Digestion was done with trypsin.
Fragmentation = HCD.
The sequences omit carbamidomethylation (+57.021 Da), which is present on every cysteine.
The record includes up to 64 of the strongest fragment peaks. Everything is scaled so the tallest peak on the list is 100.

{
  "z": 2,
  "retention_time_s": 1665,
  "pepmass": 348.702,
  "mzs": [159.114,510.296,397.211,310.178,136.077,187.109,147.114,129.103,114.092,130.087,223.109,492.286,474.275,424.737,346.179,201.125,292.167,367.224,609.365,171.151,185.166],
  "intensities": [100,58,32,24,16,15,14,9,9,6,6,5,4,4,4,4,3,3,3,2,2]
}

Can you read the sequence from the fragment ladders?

Precursor at m/z 348.702 and 2+, hence neutral mass 695.389 Da.

y-ion ladder, read starting at the C-terminus, from H2O plus a proton (19.018):
y1 147.114: +128.096 = K
y2 310.178: +163.064 = Y
y3 397.211: +87.033 = S
y4 510.296: +113.085 = L/I
y5 609.365: +99.069 = V
Last y -> MH+ (whole peptide): 87.03 = S

The matched peptide reads SVISYK and has a calculated mass of 695.385 Da. Telling L from I takes more than these masses.

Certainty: 99%
Annotation: 159.114 a2 | 510.296 y4 | 397.211 y3 | 310.178 y2 | 136.077 immonium Y | 187.109 b2 | 147.114 y1 | 129.103 y1-H2O | 130.087 y1-NH3 | 492.286 y4-H2O | 201.125 int(IS) | 292.167 y2-H2O | 609.365 y5